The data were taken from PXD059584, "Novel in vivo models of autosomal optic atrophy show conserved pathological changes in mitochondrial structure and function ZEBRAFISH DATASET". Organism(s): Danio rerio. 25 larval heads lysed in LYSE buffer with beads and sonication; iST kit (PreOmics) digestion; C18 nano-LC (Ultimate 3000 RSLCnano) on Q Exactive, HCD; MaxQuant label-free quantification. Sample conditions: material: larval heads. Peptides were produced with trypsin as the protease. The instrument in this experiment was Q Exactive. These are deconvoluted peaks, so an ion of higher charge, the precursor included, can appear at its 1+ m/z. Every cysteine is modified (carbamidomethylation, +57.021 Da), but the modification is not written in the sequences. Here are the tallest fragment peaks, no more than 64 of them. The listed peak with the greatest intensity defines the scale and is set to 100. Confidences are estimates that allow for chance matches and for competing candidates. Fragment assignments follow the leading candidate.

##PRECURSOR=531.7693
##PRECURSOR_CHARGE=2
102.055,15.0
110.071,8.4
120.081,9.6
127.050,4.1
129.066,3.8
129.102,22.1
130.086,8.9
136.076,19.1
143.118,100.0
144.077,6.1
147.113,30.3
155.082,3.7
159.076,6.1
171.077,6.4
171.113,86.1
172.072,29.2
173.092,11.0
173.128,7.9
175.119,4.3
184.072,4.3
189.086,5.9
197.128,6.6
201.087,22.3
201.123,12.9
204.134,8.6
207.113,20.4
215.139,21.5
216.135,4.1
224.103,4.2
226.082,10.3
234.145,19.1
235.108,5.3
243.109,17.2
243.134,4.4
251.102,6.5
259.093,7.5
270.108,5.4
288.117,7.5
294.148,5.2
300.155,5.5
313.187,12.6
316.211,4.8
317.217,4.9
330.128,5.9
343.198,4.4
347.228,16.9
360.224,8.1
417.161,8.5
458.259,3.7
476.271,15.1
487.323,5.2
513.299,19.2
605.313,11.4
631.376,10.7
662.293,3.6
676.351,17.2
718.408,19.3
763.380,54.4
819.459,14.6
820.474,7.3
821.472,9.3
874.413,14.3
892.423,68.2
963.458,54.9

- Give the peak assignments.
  {"y1": 147.113, "y2": 234.145, "y3": 347.228, "y4": 476.271, "y5": 605.313, "y6": 676.351, "y7": 763.380, "y8": 892.423, "y9": 963.458, "b2": 171.113, "b3": 300.155, "y1-18": 129.102, "y1-17": 130.086, "y2-18": 216.135, "y4-18": 458.259, "y8-18": 874.413, "a2": 143.118, "internal SA": 159.076, "internal AE-28": 173.092, "internal LS-28": 173.128, "internal AE": 201.087, "internal LS": 201.123, "internal EL-28": 215.139, "internal EL": 243.134, "internal EE": 259.093, "internal AES-18": 270.108, "internal AES": 288.117, "internal AEE": 330.128, "internal ESAE": 417.161, "imm(E)": 102.055}

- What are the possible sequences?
  VAESAEELSK
Confidence in the match: 0.99

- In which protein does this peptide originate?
  ADP-ribosylation factor (arf5, Q7ZUW4), residues 100 to 109 (shared; other genes: 1).

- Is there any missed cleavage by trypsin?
  Missed sites: 0.